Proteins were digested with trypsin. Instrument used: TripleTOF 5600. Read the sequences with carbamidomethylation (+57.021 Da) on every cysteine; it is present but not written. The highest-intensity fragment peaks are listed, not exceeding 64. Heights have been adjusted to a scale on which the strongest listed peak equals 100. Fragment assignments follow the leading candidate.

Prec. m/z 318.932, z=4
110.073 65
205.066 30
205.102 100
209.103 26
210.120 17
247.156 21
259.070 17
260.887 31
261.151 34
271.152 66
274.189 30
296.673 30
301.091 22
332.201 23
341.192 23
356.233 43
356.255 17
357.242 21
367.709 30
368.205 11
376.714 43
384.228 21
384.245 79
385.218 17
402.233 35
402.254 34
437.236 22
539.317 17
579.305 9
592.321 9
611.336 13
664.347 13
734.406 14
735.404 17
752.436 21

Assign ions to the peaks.
b2 at 271.15; immonium H at 110.07; y7^2+ at 376.71; b4^2+ at 261.15; y2 at 274.19; b5^2+ at 296.67; b7^2+ at 367.71; y6^2+ at 341.19; y3-NH3 at 385.22; b7 at 734.41; y6-NH3 at 664.35; y7-NH3^2+ at 368.21; b5 at 592.32

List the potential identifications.
RNIHAAAHQVR
Estimated confidence: confident

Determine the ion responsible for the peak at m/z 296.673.
The ion observed at m/z 296.673 is b5^2+. It represents the first 5 residues (RNIHA), charge 2+.

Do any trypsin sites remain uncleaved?
Total missed: 1 (after R1).

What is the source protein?
U3 small nucleolar RNA-associated protein 14 homolog A (UTP14A, Q9BVJ6), residues 673 to 683.

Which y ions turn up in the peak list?
y2, y6 and y7.